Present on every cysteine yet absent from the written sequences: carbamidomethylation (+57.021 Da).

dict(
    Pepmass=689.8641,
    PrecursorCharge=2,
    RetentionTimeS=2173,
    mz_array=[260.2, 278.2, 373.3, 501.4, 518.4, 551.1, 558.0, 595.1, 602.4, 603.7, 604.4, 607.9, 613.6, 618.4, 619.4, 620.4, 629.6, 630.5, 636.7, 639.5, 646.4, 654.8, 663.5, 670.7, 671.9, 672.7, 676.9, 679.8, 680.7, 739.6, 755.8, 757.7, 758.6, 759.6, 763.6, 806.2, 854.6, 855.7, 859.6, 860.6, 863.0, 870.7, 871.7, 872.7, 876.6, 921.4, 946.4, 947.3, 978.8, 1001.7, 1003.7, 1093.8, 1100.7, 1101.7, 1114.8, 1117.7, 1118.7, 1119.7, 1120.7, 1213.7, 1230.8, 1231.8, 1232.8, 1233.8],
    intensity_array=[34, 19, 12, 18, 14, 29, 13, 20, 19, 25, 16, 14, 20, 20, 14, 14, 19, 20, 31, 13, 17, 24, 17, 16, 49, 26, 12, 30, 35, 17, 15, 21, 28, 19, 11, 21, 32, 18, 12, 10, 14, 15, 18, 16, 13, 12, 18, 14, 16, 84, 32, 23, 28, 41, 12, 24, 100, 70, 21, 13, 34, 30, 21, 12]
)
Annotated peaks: 260.2 y2 | 373.3 y3 or a4 | 654.8 y11^2 | 680.7 p-H2O^2 | 763.6 y6 | 859.6 b8 | 978.8 y8 | 1093.8 y9 | 1101.7 b10-H2O
First choice: ATLDSQNEFILK 99%
Molecular formula: C61H99N15O21; Calculated mass: 1377.7140 Da; Measured neutral mass: 1377.714 Da; Residues whose order the peaks leave open: T2-L3, S5-Q6, N7-E8, F9-I10, L11-K12

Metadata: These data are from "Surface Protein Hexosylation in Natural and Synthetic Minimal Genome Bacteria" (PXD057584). Organisms in this study: Mycoplasmoides genitalium G37 and Mycoplasma mycoides subsp. capri str. GM12. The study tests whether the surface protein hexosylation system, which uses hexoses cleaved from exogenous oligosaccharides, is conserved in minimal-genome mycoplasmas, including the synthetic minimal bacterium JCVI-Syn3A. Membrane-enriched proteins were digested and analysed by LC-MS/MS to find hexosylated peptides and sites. Sample details: strain: JCVI-Syn3A; material: membrane-enriched cell fraction; genotype: synthetic minimal genome; medium: SP4 medium with 3 mg/mL maltose; time: stationary phase; extract: trypsin/Lys-C digest, C18 cleanup. The proteins were cleaved with trypsin. Which instrument? LTQ Orbitrap Velos Pro. Fragments were measured at unit resolution, so match them within 0.5 m/z.